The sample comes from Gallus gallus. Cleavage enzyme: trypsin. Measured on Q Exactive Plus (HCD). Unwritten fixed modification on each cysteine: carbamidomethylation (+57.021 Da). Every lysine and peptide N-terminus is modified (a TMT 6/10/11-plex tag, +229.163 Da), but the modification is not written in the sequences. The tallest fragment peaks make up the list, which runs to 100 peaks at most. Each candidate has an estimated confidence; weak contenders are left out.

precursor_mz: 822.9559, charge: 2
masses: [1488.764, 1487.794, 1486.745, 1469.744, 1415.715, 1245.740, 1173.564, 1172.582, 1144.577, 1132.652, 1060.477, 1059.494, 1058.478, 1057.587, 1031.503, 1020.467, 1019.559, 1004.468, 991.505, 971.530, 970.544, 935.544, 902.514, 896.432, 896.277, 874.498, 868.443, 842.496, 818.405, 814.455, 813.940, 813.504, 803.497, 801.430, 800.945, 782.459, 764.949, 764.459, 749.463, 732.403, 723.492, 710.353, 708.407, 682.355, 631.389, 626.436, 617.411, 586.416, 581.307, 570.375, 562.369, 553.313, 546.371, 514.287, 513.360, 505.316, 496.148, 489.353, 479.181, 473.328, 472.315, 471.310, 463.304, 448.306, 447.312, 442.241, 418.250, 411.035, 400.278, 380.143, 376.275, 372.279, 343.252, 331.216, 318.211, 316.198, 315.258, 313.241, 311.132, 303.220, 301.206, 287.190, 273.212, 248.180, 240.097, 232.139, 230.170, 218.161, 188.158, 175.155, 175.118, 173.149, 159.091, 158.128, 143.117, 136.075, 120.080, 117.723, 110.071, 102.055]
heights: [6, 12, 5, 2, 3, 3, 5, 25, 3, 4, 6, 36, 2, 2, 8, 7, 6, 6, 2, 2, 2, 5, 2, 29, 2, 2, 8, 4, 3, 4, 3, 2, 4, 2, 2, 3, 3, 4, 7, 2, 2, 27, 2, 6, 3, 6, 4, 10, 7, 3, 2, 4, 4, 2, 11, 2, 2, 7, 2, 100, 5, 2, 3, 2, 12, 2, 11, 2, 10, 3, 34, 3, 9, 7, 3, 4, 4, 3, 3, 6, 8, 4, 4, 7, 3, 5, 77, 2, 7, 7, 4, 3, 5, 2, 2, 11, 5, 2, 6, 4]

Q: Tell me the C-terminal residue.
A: It is lysine (K).

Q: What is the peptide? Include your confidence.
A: TSYEWYIPK (very high, 99%)

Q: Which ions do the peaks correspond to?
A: immonium E = 102.055 | immonium Y = 136.075 | immonium W = 159.091 | tag ion = 230.170 | a1 = 303.220 | b1 = 331.216 | y1 = 376.275 | internal SYE = 380.143 | b2 = 418.250 | y2 = 473.328 | a3 = 553.313 | b3 = 581.307 | y3 = 586.416 | a4 = 682.355 | b4 = 710.353 | y4 = 749.463 | p-H2O 2+ = 813.940 | a5 = 868.443 | b5 = 896.432 | y5 = 935.544 | a6 = 1031.503 | b6 = 1059.494 | a7 = 1144.577 | b7 = 1172.582

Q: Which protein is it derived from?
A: Trafficking protein particle complex subunit 11 (TRAPPC11, Q5ZI89), residues 70 to 78.

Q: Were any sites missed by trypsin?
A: There are none.

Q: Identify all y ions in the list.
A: y1, y2, y3, y4 and y5.

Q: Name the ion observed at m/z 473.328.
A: The ion at m/z 473.328 is y2, corresponding to the last 2 residues (PK), charge 1+.